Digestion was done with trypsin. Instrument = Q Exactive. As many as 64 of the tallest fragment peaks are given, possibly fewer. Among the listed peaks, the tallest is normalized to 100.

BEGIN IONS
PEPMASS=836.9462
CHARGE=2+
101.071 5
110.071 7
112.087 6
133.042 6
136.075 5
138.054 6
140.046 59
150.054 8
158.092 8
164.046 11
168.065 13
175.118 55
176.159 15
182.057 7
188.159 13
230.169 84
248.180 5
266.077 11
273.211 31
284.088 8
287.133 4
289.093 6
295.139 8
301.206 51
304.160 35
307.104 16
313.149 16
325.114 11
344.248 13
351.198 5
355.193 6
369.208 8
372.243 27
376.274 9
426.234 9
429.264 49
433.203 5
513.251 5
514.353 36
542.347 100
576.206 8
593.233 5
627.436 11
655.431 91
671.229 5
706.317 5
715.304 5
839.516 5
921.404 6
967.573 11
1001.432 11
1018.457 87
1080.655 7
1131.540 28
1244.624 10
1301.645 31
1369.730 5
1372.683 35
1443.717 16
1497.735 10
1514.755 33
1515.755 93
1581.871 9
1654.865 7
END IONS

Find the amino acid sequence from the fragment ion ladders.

The precursor ion at m/z 836.9462 carries charge 2+, so its neutral mass is 1671.878 Da.

y series (read from the C-terminus; start 19.018, water plus a proton):
y1 175.118: +156.100 = R
y2 304.160: +129.042 = E
y3 433.203: +129.043 = E
y4 593.233: +160.030 = C(+57.02)
y5 706.317: +113.084 = L/I
y7 921.404: +215.087 = maybe N + T, or Q + S; order not shown
y8 1018.457: +97.053 = P
y9 1131.540: +113.083 = L/I
y10 1244.624: +113.084 = L/I
y11 1301.645: +57.021 = G
y12 1372.683: +71.038 = A
The last y ion falls 300.20 short of MH+, which corresponds to A with the terminal +229.16

b series, reading in from the N-terminus, initial value a proton (1.007):
b1 301.206: +300.199 = A with the terminal +229.16
b2 372.243: +71.037 = A
b3 429.264: +57.021 = G
b4 542.347: +113.083 = L/I
b5 655.431: +113.084 = L/I
b7 839.516: +184.085 = maybe P + S; order not shown
b8 967.573: +128.057 = Q
b9 1080.655: +113.082 = L/I
b11 1369.730: +289.075 = maybe C(+57.02) + E; order not shown
Remainder from the last b ion to MH+ minus water: 285.14 = maybe E + R, or V + W; order not shown

Across the two ladders, b 839.516 to the complement of y 921.404: 87.03 = S

Peptide matched to the spectrum: (+229.16)-AAGIIPSQIC(+57.02)EER, computed mass 1671.882 Da. These steps cannot tell L from I.

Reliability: very strong, 99%
Explained peaks: 175.118: y1+ | 304.160: y2+ | 433.203: y3+ | 593.233: y4+ | 706.317: y5+ | 921.404: y7+ | 1018.457: y8+ | 1131.540: y9+ | 1244.624: y10+ | 1301.645: y11+ | 1372.683: y12+ | 301.206: b1+ | 372.243: b2+ | 429.264: b3+ | 542.347: b4+ | 655.431: b5+ | 839.516: b7+ | 967.573: b8+ | 1080.655: b9+ | 1369.730: b11+ | 158.092: y1-NH3+ | 287.133: y2-NH3+ | 576.206: y4-NH3+ | 1001.432: y8-NH3+ | 273.211: a1+ | 344.248: a2+ | 514.353: a4+ | 627.436: a5+ | 295.139: internal-PSQ-H2O | 313.149: internal-PSQ | 426.234: internal-IPSQ | 715.304: internal-PSQIC(+57.02)E | 101.071: imm Q | 112.087: imm R-NH3 | 133.042: imm C(cam) | 230.169: tag ion